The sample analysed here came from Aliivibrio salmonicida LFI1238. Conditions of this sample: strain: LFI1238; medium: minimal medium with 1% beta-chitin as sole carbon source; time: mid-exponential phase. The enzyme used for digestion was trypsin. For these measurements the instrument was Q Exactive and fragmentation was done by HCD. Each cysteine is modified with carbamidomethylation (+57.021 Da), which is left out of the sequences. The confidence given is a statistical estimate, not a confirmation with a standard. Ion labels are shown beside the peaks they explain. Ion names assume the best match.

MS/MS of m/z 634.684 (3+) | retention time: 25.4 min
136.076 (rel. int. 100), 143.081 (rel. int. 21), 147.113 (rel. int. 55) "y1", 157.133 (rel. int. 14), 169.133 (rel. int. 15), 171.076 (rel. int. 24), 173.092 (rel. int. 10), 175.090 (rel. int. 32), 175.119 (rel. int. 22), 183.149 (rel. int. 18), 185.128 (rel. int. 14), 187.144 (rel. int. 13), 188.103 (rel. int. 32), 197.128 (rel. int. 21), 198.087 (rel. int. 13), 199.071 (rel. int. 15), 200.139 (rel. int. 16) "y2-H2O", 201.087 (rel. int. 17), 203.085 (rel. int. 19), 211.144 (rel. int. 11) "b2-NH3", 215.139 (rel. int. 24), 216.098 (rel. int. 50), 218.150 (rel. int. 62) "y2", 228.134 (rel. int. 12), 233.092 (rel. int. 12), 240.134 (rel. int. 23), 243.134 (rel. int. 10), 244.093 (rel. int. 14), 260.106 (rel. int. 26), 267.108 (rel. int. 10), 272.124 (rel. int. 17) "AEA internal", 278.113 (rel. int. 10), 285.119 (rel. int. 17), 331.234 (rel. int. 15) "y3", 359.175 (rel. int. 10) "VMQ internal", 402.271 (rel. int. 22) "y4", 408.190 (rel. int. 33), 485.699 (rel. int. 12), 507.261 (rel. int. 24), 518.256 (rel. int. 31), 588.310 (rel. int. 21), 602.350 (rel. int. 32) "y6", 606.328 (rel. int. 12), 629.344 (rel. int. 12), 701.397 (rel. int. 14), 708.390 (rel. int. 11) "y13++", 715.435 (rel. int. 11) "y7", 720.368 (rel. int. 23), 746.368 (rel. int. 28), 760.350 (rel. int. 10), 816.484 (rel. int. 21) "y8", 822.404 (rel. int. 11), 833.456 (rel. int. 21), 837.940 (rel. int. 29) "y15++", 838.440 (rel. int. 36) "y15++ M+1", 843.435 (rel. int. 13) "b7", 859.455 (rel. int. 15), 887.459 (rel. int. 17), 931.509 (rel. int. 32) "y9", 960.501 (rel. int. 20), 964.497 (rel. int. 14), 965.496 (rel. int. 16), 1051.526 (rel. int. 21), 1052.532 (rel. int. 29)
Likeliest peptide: KVMQLNEKDTIAEALAK [firm, 99%]
Elemental formula: C82H144N22O27S
Theoretical neutral mass: 1901.0292 Da
Cleavages seen: 11 of 16
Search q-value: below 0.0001
From protein: Glycerol-3-phosphate repressor protein (glpR, B6ER10)
Position in protein: 71-87
Organism: Aliivibrio salmonicida
Precursor neutral mass: 1901.030 Da
Probable second peptide in the scan: MAEQDEKLTLLDGNEAK (3+), giving 203.085 (b2); 518.256 (y5); 746.368 (y7); 859.455 (y8); 960.501 (y9)